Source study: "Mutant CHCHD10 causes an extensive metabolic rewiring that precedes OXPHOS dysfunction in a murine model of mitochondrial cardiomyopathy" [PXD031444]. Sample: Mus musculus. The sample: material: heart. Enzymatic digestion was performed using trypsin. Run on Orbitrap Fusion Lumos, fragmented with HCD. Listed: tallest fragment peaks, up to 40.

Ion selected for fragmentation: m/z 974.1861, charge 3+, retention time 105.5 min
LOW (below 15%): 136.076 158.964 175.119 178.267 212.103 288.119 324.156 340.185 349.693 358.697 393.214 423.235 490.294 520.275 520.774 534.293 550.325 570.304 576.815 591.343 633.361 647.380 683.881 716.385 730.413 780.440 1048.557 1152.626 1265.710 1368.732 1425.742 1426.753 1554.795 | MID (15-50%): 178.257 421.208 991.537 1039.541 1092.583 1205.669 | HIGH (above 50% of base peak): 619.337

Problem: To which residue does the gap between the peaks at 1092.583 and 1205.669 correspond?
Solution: Delta = 113.086; match: leucine or isoleucine (L/I) (residue mass 113.084).

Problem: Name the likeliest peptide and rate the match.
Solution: (+304.21)-NAEPPPELLTEGYITPNPIFFTR
Est. probability: 99%
Runners-up: none found

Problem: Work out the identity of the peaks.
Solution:
imm Y: 136.076
y1+: 175.119
internal PN: 212.103
internal TEG: 288.119
internal EPP: 324.156
internal PEL: 340.185
internal EPPP: 421.208
y3+: 423.235
b2+: 490.294
internal PPPEL: 534.293
internal PPELL: 550.325
y4+: 570.304
a3+: 591.343
b3+: 619.337
internal PPPELL: 647.380
b4+: 716.385
y6+: 780.440
y8+: 991.537
b7+: 1039.541
y9+: 1092.583
b8+: 1152.626
y10+: 1205.669
b9+: 1265.710
y11+: 1368.732
y12+: 1425.742
y12+ 13C: 1426.753
y13+: 1554.795

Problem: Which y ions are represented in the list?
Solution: y1, y3, y4, y6, y8, y9, y10, y11, y12 and y13.

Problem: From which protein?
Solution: Sulfite oxidase, mitochondrial (Suox, Q8R086), residues 196 to 218.

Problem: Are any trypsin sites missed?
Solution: No missed sites.

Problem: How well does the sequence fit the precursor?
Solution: Since the calculated m/z is 974.1854, the error works out to +0.7 ppm.